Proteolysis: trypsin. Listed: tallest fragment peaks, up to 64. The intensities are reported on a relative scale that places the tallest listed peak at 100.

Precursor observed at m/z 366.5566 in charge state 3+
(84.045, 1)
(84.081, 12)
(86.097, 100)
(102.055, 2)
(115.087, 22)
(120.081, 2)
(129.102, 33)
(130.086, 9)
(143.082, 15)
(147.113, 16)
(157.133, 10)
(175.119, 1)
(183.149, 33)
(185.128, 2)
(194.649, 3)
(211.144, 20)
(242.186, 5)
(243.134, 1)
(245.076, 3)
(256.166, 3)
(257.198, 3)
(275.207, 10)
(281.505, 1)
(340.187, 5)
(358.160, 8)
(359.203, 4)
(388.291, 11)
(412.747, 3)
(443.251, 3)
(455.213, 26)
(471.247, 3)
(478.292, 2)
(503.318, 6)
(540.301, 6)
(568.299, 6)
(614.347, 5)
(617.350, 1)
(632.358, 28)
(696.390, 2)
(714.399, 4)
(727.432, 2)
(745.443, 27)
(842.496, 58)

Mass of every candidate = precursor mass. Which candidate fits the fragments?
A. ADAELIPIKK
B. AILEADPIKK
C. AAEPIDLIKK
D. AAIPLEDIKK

D; AAIPLEDIKK. Matched b and y fragment ions: 4 for A, 5 for B, 6 for C and 11 for D.

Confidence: very high
Ion assignments:
* 147.113 = y1
* 275.207 = y2
* 388.291 = y3
* 194.649 = y3++
* 503.318 = y4
* 632.358 = y5
* 745.443 = y6
* 842.496 = y7
* 281.505 = y7+++
* 478.292 = y8++
* 143.082 = b2
* 256.166 = b3
* 129.102 = y1-H2O
* 130.086 = y1-NH3
* 257.198 = y2-H2O
* 614.347 = y5-H2O
* 727.432 = y6-H2O
* 412.747 = y7-H2O++
* 115.087 = a2
* 157.133 = int(AI-CO)
* 183.149 = int(IP-CO)
* 185.128 = int(AI)
* 211.144 = int(IP)
* 242.186 = int(IK)
* 243.134 = int(LE)
* 245.076 = int(ED)
* 340.187 = int(PLE)
* 358.160 = int(LED)
* 455.213 = int(PLED)
* 471.247 = int(LEDI)
* 568.299 = int(PLEDI)
* 696.390 = int(PLEDIK)
* 84.045 = imm(E-H2O)
* 84.081 = imm(K-NH3)
* 86.097 = imm(L/I)
* 102.055 = imm(E)